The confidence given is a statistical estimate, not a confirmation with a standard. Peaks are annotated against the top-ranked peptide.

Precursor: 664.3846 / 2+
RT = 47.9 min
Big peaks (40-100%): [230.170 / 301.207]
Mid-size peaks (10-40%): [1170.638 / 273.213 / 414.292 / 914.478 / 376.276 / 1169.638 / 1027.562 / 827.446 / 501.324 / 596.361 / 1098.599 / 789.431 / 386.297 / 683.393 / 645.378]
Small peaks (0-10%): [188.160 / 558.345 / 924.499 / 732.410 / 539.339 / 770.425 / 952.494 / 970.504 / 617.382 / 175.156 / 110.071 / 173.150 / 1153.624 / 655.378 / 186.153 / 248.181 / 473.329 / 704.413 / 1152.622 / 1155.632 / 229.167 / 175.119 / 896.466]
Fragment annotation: 376.276 -> y1; 539.339 -> y2; 596.361 -> y3; 683.393 -> y4; 770.425 -> y5; 827.446 -> y6; 914.478 -> y7; 1027.562 -> y8; 301.207 -> b1; 414.292 -> b2; 501.324 -> b3; 558.345 -> b4; 645.378 -> b5; 732.410 -> b6; 789.431 -> b7; 952.494 -> b8; 896.466 -> y7-H2O; 273.213 -> a1; 386.297 -> a2; 473.329 -> a3; 617.382 -> a5; 704.413 -> a6; 924.499 -> a8; 655.378 -> prec-H2O++; 230.170 -> tag ion
Shortlist: {"[TMT6plex]-ALSGSSGYK[TMT6plex]": "99%"}
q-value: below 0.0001
Order not fixed by the main ion series: none

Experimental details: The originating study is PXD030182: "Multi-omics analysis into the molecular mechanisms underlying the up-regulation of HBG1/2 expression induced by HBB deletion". The analysed material came from Homo sapiens. Recorded for this sample: strain: HUDEP2; material: cells; mixed conditions: wild type and HBB knockout. For digestion, trypsin was used. Run on LTQ Orbitrap, fragmented with HCD.